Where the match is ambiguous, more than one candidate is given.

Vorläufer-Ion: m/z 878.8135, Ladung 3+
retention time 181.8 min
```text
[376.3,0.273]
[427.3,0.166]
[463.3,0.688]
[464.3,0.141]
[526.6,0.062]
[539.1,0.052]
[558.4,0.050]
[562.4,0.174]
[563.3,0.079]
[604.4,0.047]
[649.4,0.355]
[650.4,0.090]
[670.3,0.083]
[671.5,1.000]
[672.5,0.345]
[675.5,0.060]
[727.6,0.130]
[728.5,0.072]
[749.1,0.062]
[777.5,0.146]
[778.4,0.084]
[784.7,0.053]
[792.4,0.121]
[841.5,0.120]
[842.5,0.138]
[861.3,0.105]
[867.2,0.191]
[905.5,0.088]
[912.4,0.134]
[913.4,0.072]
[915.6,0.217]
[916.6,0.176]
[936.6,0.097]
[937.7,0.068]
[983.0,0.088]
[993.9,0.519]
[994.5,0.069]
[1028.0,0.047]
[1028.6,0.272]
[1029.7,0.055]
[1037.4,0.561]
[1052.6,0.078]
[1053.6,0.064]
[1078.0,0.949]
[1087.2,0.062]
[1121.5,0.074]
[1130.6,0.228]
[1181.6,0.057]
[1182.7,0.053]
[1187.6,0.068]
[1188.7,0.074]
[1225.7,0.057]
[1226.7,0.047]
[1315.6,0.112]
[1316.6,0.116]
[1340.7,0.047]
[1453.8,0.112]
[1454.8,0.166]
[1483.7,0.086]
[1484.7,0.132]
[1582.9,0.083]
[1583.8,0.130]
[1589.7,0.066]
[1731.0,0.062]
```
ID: (tmt)-ISQIPPASAMDIEFQQSVSK(tmt) (very high)
Chemical formula: C111[13C]8H194N26[15N]2O36S | Monoisotopic mass: 2633.4140 Da | Intensity explained: 56% | Protein: Msx2-interacting protein (SPEN, Q96T58) | Neutral mass: 2633.419 Da | Order not fixed by the main ion series: I1-Q3, P5-A7, S8-M10
Fragment annotation: {"b_4": 671.5, "y_2": 463.3, "b_17^2+": 1037.4, "b_16^2+": 993.9, "y_4": 649.4, "b_4 isotope": 672.5, "y_1": 376.3, "y_3": 562.4, "y_5": 777.5, "y_2 isotope": 464.3, "b_12^2+": 727.6, "b_13^2+": 792.4, "b_12": 1453.8, "b_7": 936.6, "y_4 isotope": 650.4, "y_6": 905.5, "y_5 isotope": 778.4, "b_13": 1582.9, "y_3 isotope": 563.3, "y_7": 1052.6, "b_7 isotope": 937.7, "y_7 isotope": 1053.6, "y_8": 1181.6, "b_10": 1225.7, "y_8 isotope": 1182.7, "b_3": 558.4, "b_17-18^2+": 1028.0, "b_10-18^2+": 604.4, "b_11": 1340.7, "b_10 isotope": 1226.7}

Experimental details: Organism: Homo sapiens. Sample conditions: run type: fraction series; strain: Jurkat; material: cells; health: T-cell acute lymphoblastic leukemia cell line; time: 4 hours; tmt channels: vehicle (DMSO) x3, ALV1 1 µM, ALV2 1 µM; fraction: 7. The peptides come from proteins digested with trypsin. Run on Orbitrap Fusion Lumos, fragmented with CID. Low-resolution MS/MS; allow 0.5 m/z on fragment masses.